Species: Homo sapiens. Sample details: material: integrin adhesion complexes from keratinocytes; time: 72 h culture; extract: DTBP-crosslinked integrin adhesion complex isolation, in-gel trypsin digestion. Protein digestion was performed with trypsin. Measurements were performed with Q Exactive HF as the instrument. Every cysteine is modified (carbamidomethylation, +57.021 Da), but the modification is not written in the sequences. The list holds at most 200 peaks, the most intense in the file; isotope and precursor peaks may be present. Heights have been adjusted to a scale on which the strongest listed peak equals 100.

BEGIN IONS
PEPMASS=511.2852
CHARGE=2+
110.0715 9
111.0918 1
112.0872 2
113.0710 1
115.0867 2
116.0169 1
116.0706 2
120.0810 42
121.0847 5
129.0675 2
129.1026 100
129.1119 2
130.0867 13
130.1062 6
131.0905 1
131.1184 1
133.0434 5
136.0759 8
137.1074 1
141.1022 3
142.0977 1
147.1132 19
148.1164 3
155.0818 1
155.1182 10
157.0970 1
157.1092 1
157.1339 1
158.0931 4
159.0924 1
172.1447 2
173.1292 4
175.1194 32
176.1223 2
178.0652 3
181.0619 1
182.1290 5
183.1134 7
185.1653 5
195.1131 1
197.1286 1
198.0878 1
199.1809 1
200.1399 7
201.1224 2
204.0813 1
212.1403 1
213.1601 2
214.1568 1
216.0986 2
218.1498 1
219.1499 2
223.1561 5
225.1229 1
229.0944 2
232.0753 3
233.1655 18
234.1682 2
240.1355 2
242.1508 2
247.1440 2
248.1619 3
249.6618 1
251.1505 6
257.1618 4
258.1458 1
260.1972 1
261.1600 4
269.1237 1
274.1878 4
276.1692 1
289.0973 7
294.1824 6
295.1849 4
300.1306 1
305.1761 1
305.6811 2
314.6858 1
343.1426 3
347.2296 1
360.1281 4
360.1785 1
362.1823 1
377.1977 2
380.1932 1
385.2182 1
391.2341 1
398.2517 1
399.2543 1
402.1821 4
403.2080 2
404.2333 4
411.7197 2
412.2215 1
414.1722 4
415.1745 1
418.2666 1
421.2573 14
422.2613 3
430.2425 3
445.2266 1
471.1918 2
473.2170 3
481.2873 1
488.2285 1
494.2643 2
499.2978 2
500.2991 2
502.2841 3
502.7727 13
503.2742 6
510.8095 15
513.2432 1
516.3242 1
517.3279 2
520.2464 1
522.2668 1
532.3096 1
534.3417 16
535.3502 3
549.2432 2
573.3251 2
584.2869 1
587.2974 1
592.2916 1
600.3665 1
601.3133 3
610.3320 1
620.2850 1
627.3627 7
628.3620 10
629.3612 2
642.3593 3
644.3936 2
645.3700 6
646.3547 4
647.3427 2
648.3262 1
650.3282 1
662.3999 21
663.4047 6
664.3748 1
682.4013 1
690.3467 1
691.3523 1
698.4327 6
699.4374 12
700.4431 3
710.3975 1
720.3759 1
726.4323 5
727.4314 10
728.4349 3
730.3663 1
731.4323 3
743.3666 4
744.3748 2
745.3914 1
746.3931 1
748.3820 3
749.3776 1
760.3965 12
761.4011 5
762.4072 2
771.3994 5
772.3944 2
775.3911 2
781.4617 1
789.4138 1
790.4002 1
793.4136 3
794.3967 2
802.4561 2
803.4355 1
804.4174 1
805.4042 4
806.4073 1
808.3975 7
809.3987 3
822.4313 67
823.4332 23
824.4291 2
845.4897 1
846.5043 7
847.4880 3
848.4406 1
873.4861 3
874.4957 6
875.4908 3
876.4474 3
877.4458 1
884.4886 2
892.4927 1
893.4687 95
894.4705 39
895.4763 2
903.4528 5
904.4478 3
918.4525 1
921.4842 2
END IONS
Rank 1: KACQIFVR (confident, 99%)
Modified residues: only the fixed ones | Precursor error: +1.9 ppm | Explained intensity: 51% | Bond coverage: 7 of 7 | From protein: Heterogeneous nuclear ribonucleoprotein M (HNRNPM, P52272) | Position in protein: 651-658 | Measured neutral mass: 1020.556 Da | Residues whose order the peaks leave open: none
Identified fragments: 175.12 y1, 274.19 y2, 421.26 y3, 534.34 y4, 662.40 y5, 822.43 y6, 411.72 y6^2+, 893.47 y7, 200.14 b2, 488.23 b4, 601.31 b5, 748.38 b6, 157.11 y1-18, 158.09 y1-17, 257.16 y2-17, 404.23 y3-17, 645.37 y5-17, 805.40 y6-17, 403.21 y6-17^2+, 876.45 y7-17, 182.13 b2-18, 183.11 b2-17, 343.14 b3-17, 584.29 b5-17, 730.37 b6-18, 172.14 a2, 502.28 p-18^2+, 502.77 p-17^2+, 204.08 internal AC-28, 214.16 internal QI-28, 219.15 internal FV-28, 232.08 internal AC, 233.17 internal IF-28, 242.15 internal QI, 247.14 internal FV, 261.16 internal IF, 289.10 internal CQ, 402.18 internal CQI, 473.22 internal ACQI, 112.09 R-17 immonium, 120.08 F immonium, 133.04 C(cam) immonium, 121.08 F immonium M+1, 176.12 y1 M+1, 234.17 internal IF-28 M+1, 412.22 y6^2+ M+1, 422.26 y3 M+1, 503.27 p-17^2+ M+1, 535.35 y4 M+1, 663.40 y5 M+1, 806.41 y6-17 M+1, 823.43 y6 M+1, 824.43 y6 M+2, 877.45 y7-17 M+1, 894.47 y7 M+1, 895.48 y7 M+2